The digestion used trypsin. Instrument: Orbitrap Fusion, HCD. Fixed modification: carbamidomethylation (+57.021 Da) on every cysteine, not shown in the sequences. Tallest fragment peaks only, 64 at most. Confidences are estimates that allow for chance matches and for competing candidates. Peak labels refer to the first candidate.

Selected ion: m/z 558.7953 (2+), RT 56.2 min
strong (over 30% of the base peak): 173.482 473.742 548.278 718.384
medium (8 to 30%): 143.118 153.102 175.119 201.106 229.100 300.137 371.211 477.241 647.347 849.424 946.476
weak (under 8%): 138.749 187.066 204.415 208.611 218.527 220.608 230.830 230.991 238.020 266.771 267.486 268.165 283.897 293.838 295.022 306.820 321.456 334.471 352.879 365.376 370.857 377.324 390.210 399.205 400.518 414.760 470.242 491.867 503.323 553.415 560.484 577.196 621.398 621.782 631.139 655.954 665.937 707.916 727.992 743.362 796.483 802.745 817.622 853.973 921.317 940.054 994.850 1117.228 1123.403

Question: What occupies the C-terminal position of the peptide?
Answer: R = arginine.

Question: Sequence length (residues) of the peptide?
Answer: Residue count: 12.

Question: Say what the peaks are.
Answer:
  175.119 y1 +R
  390.210 y4 +GGT
  477.241 y5 +S
  548.278 y6 +A
  647.347 y7 +V
  718.384 y8 +A
  849.424 y9 +M
  946.476 y10 +P
  473.742 y10++
  268.165 b3 +GLP
  399.205 b4 +M
  470.242 b5 +A
  153.102 b2-H2O
  143.118 a2
  371.211 a4
  201.106 internal PM-CO
  229.100 internal PM
  300.137 internal PMA

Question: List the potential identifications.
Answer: GLPMAVASGGTR [99%]

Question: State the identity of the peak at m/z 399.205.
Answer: The peak at m/z 399.205 comes from b4, that is, the first 4 residues (GLPM), charge 1+.

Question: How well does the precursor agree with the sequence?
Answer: Theoretical m/z = 558.7951, thus error = +0.3 ppm.

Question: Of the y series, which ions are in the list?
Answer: y1, y4, y5, y6, y7, y8, y9 and y10.